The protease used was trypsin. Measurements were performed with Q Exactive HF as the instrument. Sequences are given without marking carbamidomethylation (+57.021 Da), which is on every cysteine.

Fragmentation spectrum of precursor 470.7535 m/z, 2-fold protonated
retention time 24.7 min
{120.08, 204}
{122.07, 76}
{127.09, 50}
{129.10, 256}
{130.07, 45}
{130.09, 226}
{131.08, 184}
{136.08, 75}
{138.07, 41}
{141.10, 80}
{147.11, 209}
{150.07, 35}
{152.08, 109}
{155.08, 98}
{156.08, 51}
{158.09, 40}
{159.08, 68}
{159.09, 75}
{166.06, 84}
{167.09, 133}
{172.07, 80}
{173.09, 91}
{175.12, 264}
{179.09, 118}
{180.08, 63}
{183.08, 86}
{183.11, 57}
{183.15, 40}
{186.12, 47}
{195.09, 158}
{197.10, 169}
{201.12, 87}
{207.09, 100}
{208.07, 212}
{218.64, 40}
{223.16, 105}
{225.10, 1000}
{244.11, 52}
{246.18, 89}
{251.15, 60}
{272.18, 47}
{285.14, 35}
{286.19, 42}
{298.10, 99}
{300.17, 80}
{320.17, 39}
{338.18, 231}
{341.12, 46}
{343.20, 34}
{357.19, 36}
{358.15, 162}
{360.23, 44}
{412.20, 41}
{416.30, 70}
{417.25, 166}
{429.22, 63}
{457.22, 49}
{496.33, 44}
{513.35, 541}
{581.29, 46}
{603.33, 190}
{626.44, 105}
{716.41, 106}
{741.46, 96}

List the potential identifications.
1. SHIWGNVK (99%)

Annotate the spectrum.
129.10 y(1)-H2O, 130.09 y(1)-NH3, 147.11 y(1), 159.09 imm W, 197.10 a(2), 207.09 b(2)-H2O, 225.10 b(2), 246.18 y(2), 320.17 b(3)-H2O, 338.18 b(3), 343.20 y(3)-NH3, 358.15 int. WGN, 360.23 y(3), 417.25 y(4), 457.22 int. WGNV, 581.29 b(5), 603.33 y(5), 716.41 y(6)

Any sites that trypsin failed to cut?
None present.

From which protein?
3-oxoacyl-[acyl-carrier-protein] synthase 1 (fabB, B4EZG2, Proteus mirabilis), residues 46 to 53.

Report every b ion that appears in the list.
b2, b3 and b5.

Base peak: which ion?
Peak m/z 225.10 -> b(2): the first 2 residues (SH), charge 1+.